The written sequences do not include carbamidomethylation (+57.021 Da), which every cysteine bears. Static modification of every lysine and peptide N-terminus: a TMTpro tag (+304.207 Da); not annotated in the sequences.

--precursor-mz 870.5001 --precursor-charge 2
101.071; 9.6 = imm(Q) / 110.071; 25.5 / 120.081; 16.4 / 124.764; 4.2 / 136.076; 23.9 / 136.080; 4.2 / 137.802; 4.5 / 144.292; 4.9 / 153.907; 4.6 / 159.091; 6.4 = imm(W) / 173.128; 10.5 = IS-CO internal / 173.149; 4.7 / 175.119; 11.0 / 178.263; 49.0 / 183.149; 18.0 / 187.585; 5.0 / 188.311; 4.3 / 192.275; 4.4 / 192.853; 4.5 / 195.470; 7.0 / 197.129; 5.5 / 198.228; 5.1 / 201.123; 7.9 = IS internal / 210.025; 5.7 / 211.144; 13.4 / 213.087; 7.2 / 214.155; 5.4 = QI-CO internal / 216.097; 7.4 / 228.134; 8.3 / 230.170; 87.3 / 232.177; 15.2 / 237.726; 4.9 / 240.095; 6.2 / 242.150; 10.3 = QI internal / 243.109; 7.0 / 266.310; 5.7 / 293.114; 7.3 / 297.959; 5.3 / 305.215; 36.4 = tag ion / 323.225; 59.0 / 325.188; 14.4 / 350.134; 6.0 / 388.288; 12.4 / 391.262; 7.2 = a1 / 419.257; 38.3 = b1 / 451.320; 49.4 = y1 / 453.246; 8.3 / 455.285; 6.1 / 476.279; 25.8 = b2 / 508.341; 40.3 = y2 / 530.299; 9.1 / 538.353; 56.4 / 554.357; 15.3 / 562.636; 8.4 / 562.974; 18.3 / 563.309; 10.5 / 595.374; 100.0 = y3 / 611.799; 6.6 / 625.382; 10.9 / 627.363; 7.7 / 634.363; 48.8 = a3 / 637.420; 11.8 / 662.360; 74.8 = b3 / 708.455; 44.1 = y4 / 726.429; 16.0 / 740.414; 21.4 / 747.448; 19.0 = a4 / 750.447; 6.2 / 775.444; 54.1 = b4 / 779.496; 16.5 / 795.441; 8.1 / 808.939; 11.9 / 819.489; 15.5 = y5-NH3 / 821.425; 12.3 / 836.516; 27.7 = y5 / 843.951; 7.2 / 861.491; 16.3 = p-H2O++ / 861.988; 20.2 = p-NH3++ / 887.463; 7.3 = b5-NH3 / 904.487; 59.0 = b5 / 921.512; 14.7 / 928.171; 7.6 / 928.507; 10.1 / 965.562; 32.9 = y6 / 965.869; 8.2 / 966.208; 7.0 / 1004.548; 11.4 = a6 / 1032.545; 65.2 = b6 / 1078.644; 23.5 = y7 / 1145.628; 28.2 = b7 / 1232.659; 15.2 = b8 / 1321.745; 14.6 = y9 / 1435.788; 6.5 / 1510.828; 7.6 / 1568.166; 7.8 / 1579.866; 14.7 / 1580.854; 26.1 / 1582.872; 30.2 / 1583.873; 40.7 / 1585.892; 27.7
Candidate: NGWLEQISGK, secure, 99%
Modifications: only the fixed ones
Formula: C66[13C]14H128N16[15N]4O22
Matched intensity: 49%
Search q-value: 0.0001
Source protein: Heterochromatin protein 1-binding protein 3 (Hp1bp3, Q3TEA8)
Organism: Mus musculus
Neutral mass: 1738.986 Da
Order not fixed by the main ion series: none

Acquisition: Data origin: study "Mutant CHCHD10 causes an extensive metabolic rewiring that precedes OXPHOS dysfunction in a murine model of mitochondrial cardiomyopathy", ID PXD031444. The sample under study is from Mus musculus. Sample conditions: material: heart. Digested with trypsin. Spectra were recorded on Orbitrap Fusion Lumos using HCD fragmentation.